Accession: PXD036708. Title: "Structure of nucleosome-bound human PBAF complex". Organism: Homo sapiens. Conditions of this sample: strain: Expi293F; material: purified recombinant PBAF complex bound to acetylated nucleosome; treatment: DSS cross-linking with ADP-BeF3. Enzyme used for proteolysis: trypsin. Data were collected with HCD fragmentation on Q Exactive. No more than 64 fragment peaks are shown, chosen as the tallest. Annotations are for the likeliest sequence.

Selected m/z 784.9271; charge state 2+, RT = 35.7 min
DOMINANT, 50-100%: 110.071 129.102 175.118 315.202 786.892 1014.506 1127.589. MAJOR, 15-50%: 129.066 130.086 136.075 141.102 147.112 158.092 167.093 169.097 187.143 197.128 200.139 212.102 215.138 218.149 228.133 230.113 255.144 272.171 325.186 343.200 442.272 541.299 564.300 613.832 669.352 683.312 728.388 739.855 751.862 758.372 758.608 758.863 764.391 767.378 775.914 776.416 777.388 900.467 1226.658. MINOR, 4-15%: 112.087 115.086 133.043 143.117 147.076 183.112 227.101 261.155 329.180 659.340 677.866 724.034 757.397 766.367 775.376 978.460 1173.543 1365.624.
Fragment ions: {"y1": 175.118, "y2": 272.171, "y7": 900.467, "y8": 1014.506, "y11++": 677.866, "y12++": 728.388, "b2": 215.138, "b3": 343.200, "b4": 442.272, "b9": 1127.589, "b9++": 564.300, "b10": 1226.658, "b10++": 613.832, "y1-NH3": 158.092, "y2-NH3": 255.144, "y11-NH3++": 669.352, "b2-H2O": 197.128, "b3-H2O": 325.186, "a2": 187.143, "a3": 315.202, "parent-H2O++": 775.914, "parent-NH3++": 776.416, "AP-CO internal": 141.102, "AP internal": 169.097, "QV-CO internal": 200.139, "TQ-H2O internal": 212.102, "QV internal": 228.133, "TQ internal": 230.113, "TQV internal": 329.180, "imm. H": 110.071, "imm. R-NH3": 112.087, "imm. Y": 136.075}
Candidates:
* LTQVLNTH(+57.02)YVAPR, 65%
Neutral mass: 1567.840 Da